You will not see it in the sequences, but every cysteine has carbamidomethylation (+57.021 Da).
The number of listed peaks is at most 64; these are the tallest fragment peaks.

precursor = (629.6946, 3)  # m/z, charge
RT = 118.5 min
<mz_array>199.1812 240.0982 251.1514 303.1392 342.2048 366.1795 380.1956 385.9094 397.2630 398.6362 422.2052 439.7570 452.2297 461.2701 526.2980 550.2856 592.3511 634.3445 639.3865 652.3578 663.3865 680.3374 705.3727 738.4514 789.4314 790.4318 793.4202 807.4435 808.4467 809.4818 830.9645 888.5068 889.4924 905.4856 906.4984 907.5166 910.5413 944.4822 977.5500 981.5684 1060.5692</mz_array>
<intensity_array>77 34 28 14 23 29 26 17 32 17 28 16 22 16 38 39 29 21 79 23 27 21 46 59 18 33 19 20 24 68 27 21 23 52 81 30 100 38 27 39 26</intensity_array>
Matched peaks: y3+ +HIK = 397.2630, y4+ +E = 526.2980, y5+ +L = 639.3865, y6+ +V = 738.4514, y7+ +A = 809.4818, y8+ +T = 910.5413, y9+ +A = 981.5684, y15++ = 830.9645, b3+ +LID = 342.2048, b5+ +LH = 592.3511, b7+ +TN = 807.4435, b8+ +V = 906.4984, b9+ +A = 977.5500, b7-H2O+ = 789.4314, b8-H2O+ = 888.5068, b8-NH3+ = 889.4924, b10-H2O+ = 1060.5692, a2+ = 199.1812, internal LH = 251.1514, internal DLH = 366.1795, internal LEH = 380.1956, internal HTNV = 452.2297
Best hit: LIDLHTNVATAVLEHIK
Confidence: almost certain, 99%
Alternative assignments: -
Modifications: none | Theoretical neutral mass: 1886.0625 Da | Backbone bonds with an ion: 11 of 16 | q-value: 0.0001 | Protein: Sec1 family domain-containing protein 1 (SCFD1, Q8WVM8) | Protein's organism: Homo sapiens | Observed mass: 1886.062 Da | Order taken from the database: L4-H5, T6-N7, H15-K17

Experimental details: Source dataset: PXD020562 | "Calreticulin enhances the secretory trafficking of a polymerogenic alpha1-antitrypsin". This one is from Homo sapiens. The study asks how the ER chaperone calreticulin (CRT), compared with calnexin (CNX), affects the folding, interactions and secretory trafficking of the polymer-forming alpha1-antitrypsin Z mutant (ATZ). eYFP-ATZ was transfected into Huh7.5 hepatoma cells that were CRT knockout, CNX knockout or matched control-vector wild type, and its interactome was isolated with GFP-Trap beads and analysed by label-free MS. There were three independent experiments for each knockout with its own wild type. Conditions of this sample: strain: Huh7.5; material: hepatoma cells; treatment: transfected with eYFP-ATZ; extract: GFP-Trap pull-down of eYFP-ATZ. Digestion enzyme: trypsin. The data were collected using HCD fragmentation.